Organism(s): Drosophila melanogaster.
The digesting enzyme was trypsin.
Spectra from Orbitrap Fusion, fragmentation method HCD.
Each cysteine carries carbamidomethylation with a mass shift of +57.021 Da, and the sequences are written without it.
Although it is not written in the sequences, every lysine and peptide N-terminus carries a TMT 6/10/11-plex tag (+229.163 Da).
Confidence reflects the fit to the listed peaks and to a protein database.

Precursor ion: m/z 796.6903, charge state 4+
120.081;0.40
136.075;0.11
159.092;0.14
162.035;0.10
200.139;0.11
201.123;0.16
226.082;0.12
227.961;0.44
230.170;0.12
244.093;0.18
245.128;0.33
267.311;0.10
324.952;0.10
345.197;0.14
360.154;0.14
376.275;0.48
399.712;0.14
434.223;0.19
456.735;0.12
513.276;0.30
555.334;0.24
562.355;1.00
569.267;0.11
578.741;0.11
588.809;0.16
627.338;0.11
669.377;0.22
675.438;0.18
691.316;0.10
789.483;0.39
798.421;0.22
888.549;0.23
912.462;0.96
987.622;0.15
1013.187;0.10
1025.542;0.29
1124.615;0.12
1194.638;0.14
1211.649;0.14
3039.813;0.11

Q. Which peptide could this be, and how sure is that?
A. DPLNENIVSLLQGSQDPFVVNIWK (0.99)

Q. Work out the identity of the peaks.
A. 562.355 -> y2; 912.462 -> b6; 376.275 -> y1; 120.081 -> imm. F; 789.483 -> y4; 245.128 -> int PF; 1025.542 -> b7; 555.334 -> b3; 888.549 -> y5; 798.421 -> b5; 669.377 -> b4; 244.093 -> int NE; 675.438 -> y3; 201.123 -> int SL; 987.622 -> y6; 159.092 -> imm. W; 345.197 -> b1; 360.154 -> int DPF; 1211.649 -> b9; 230.170 -> cleaved tag; 1124.615 -> b8; 226.082 -> int NE-18

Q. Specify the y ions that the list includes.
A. y1, y2, y3, y4, y5 and y6.

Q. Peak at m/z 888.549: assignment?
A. The ion observed at m/z 888.549 is y5. It represents the last 5 residues (VNIWK), charge 1+.